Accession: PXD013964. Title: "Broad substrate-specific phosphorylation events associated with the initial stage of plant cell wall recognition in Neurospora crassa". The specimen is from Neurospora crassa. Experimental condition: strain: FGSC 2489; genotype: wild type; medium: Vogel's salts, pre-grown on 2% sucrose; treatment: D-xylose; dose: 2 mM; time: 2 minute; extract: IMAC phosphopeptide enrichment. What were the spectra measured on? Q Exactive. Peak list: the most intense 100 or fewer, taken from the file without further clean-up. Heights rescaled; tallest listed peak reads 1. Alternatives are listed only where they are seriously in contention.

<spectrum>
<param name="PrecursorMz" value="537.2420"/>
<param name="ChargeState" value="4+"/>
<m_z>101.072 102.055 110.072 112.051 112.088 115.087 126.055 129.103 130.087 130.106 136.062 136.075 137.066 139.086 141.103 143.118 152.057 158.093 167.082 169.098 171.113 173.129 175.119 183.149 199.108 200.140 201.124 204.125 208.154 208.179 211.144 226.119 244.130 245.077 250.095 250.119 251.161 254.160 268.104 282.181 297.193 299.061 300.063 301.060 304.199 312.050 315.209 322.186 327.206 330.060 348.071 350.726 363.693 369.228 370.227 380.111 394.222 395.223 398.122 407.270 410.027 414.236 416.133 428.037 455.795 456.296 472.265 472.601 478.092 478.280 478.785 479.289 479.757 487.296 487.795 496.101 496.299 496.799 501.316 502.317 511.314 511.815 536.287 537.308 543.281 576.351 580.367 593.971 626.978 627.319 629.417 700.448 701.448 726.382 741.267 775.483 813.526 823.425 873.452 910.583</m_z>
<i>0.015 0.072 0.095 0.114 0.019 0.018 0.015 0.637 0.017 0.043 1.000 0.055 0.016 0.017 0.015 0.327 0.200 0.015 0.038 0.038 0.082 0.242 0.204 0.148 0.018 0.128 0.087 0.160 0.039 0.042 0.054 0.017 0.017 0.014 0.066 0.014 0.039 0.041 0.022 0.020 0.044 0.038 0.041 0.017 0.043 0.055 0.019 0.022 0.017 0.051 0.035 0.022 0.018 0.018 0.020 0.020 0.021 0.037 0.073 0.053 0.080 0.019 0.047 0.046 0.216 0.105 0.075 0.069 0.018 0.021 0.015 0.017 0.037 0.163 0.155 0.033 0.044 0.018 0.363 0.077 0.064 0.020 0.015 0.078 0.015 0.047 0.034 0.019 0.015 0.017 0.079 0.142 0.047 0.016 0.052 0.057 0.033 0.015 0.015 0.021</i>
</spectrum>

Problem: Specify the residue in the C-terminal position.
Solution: Arginine, symbol R.

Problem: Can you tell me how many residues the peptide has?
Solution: Number of residues: 18.

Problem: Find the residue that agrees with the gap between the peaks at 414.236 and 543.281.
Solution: Observed 129.045, residue mass 129.043, matched to glutamate (E).

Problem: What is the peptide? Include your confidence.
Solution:
- AVKDES[+79.9663]S[+79.9663]DDEPLAKPTKR (firm, 99%)

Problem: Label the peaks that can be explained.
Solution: y4+ (501.316), a2+ (143.118), y8++ (455.795), y1+ (175.119), y6+ (700.448), y8++ iso1 (456.296), b2+ (171.113), y5+ (629.417), y4+ iso1 (502.317), immonium E (102.055), y9-H2O++ (511.314), y7++ (407.270), y6+ iso1 (701.448), internal AKP (297.193), y8+++ (304.199), y4++ (251.161), y7+ (813.526), y6++ (350.726), y8+ (910.583), b3-NH3+ (282.181), y9-H2O++ iso1 (511.815), y5++ (315.209), b4+ (414.236), immonium R-NH3 (112.088), b4-NH3++ (199.108), internal KPT (327.206), b5+ (543.281), y1-NH3+ (158.093), b3-H2O++ (141.103)